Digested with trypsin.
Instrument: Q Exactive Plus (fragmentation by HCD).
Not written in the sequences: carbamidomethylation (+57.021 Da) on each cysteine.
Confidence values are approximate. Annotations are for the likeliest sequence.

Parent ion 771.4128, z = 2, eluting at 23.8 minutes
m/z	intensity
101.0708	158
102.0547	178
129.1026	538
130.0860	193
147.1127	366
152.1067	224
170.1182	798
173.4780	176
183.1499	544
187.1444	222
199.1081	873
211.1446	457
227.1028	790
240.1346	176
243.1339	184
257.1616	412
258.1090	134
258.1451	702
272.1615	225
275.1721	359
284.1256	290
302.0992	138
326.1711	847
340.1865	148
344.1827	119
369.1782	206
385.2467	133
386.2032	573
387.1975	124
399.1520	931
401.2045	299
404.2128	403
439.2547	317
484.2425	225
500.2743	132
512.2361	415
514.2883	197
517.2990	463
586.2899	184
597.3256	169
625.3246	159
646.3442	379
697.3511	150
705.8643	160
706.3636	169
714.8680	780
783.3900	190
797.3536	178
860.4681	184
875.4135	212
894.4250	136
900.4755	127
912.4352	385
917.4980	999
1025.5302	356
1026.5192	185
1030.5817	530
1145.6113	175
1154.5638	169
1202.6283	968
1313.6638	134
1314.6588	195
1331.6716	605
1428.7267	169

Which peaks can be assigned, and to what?
y1 147.11 | y2 275.17 | y3 404.21 | y4 517.30 | y5 646.34 | y6 860.47 | y7 917.50 | y8 1030.58 | y9 1145.61 | y10 1202.63 | y11 1331.67 | y12 1428.73 | y12^2+ 714.87 | b2 211.14 | b3 340.19 | b5 512.24 | b6 625.32 | b9 1025.53 | y1-H2O 129.10 | y1-NH3 130.09 | y2-H2O 257.16 | y2-NH3 258.15 | y3-H2O 386.20 | y4-NH3 500.27 | y7-NH3 900.48 | y11-H2O 1313.66 | y11-NH3 1314.66 | y12-H2O^2+ 705.86 | y12-NH3^2+ 706.36 | a2 183.15 | a5 484.24 | a6 597.33 | int. PE-CO 199.11 | int. PE 227.10 | int. EI 243.13 | int. EQ 258.11 | int. GK(hib) 272.16 | int. PEG 284.13 | int. EGD 302.10 | int. K(hib)E-H2O 326.17 | int. K(hib)E 344.18 | int. LGK(hib) 385.25 | int. PEGD 399.15 | int. GK(hib)E 401.20 | int. LGK(hib)E 514.29 | imm. Q 101.07 | imm. E 102.05

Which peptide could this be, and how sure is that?
1. LPEGDLGK(hib)EIEQK [90%]

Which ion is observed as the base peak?
mz=917.4980; ion=y7; description=the last 7 residues (GKEIEQK), charge 1+

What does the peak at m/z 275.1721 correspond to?
The ion observed at m/z 275.1721 is y2. It represents the last 2 residues (QK), charge 1+.

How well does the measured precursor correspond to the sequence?
Against the calculated m/z of 771.4065, the error is +8.2 ppm.